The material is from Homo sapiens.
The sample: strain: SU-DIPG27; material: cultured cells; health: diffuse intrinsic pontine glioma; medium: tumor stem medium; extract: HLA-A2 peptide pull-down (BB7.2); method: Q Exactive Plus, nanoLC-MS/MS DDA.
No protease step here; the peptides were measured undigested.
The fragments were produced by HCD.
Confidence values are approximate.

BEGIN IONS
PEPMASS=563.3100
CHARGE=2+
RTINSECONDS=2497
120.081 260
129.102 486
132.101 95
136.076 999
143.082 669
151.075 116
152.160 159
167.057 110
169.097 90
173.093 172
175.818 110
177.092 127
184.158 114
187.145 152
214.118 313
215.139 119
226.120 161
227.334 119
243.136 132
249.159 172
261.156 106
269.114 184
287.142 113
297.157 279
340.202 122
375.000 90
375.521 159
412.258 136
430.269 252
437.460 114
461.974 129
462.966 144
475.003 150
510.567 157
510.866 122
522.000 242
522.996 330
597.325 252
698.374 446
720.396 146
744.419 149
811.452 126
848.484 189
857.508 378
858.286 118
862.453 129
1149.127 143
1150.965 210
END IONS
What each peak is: 136.076 (imm(Y)), 143.082 (b(2)), 214.118 (b(3)), 269.114 (y(2)), 297.157 (b(4)-H2O), 430.269 (int(LTSK)), 597.325 (y(5)), 698.374 (y(6)), 744.419 (b(8)), 811.452 (y(7)), 857.508 (b(9))
Best hit: AAATLTSKLYS [high, 99%]
Matched intensity: 41%; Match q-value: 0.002; Protein match: Cytochrome b-c1 complex subunit 9 (UQCR10, Q9UDW1); Position in protein: 2-12; Organism: Homo sapiens